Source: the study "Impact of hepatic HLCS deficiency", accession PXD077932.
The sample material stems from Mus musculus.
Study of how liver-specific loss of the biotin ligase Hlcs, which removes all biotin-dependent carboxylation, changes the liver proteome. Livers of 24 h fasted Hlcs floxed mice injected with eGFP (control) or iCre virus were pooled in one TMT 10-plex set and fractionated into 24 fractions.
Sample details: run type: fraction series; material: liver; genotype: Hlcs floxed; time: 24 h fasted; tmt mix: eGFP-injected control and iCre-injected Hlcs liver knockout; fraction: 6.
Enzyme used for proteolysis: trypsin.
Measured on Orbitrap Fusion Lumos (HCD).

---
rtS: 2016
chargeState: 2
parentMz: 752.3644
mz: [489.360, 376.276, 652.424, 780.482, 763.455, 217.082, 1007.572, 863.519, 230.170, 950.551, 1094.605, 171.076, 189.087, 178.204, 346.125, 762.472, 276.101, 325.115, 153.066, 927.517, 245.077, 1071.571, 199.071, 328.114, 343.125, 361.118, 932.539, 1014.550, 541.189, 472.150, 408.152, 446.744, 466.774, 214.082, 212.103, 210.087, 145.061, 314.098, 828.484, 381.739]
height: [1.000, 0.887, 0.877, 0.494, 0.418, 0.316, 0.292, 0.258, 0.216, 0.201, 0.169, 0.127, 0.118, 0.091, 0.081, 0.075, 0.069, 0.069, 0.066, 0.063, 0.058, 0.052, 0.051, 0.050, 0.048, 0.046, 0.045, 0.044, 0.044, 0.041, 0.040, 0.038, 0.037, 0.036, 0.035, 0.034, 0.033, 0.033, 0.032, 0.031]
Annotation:
  376.276 y1
  489.360 y2
  652.424 y3
  780.482 y4
  927.517 y5
  1014.550 y6
  1071.571 y7
  217.082 b2
  346.125 b3
  762.472 y4-H2O
  763.455 y4-NH3
  863.519 y5-CH4SO
  950.551 y6-CH4SO
  1007.572 y7-CH4SO
  1094.605 y8-CH4SO
  199.071 b2-H2O
  328.114 b3-H2O
  189.087 a2
  145.061 SG internal
  245.077 DE internal
  276.101 M[Oxidation]Q internal
  230.170 intact tag
Shortlist:
- TDESGSM[Oxidation]QYLK[TMT6plex]	99%
PTMs: oxidation on M7 and a TMT 6/10/11-plex tag on K11
Calculated monoisotopic mass: 1502.7126 Da
Cleavages seen: 9 of 10
Taxon: Mus musculus
Measured neutral mass: 1502.714 Da
Residues whose order the peaks leave open: T1-D2